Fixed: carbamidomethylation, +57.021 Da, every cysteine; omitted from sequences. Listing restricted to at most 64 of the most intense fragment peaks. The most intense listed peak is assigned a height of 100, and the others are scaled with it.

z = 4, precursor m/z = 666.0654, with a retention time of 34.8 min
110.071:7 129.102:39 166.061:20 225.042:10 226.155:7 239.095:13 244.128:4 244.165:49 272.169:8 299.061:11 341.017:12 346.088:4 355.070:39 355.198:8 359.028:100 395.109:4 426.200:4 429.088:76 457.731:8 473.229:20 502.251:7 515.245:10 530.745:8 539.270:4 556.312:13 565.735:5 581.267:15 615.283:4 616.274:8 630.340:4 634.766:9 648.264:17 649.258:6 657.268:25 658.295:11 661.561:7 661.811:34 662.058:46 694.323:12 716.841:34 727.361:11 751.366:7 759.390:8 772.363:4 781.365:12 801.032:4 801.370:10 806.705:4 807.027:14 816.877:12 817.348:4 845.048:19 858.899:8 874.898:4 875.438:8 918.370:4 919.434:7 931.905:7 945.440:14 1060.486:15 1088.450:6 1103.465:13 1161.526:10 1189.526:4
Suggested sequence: KDQALKDDDAETGLTDGEEKEEPK
Confidence: 0.99
PTMs: none; Intensity explained: 48%; Bonds covered: 16 of 23; Protein: Synaptotagmin-1 (SYT1, P21579); Precursor neutral mass: 2660.232 Da; Residues whose order the peaks leave open: Q3-L5, K6-D7, T12-G13, G17-E18, P23-K24
Matched peaks:
110.071 7 unassigned
129.102 39 y1-H2O
166.061 20 unassigned
225.042 10 unassigned
226.155 7 y2-H2O
239.095 13 unassigned
244.128 4 b2
244.165 49 y2
272.169 8 unassigned
299.061 11 unassigned
341.017 12 unassigned
346.088 4 int(DDD)
355.070 39 unassigned
355.198 8 y3-H2O
359.028 100 unassigned
395.109 4 unassigned
426.200 4 b4-NH3
429.088 76 unassigned
457.731 8 b8²⁺
473.229 20 y8²⁺
502.251 7 y4
515.245 10 b9²⁺
530.745 8 y9²⁺
539.270 4 unassigned
556.312 13 b5
565.735 5 unassigned
581.267 15 y10²⁺
615.283 4 b11²⁺
616.274 8 unassigned
630.340 4 y5
634.766 9 unassigned
648.264 17 unassigned
649.258 6 unassigned
657.268 25 unassigned
658.295 11 unassigned
661.561 7 precursor-H2O⁴⁺
661.811 34 precursor-NH3⁴⁺
662.058 46 precursor-NH3⁴⁺+i
694.323 12 b13²⁺
716.841 34 y13²⁺
727.361 11 unassigned
751.366 7 unassigned
759.390 8 y6
772.363 4 y14-H2O²⁺
781.365 12 y14²⁺
801.032 4 unassigned
801.370 10 unassigned
806.705 4 b22³⁺
807.027 14 unassigned
816.877 12 y15²⁺
817.348 4 unassigned
845.048 19 y23³⁺
858.899 8 b16²⁺
874.898 4 unassigned
875.438 8 unassigned
918.370 4 unassigned
919.434 7 unassigned
931.905 7 y17²⁺
945.440 14 y8
1060.486 15 y9
1088.450 6 unassigned
1103.465 13 unassigned
1161.526 10 y10
1189.526 4 unassigned

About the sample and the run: Species sampled: Homo sapiens. The peptide ions were fragmented by HCD.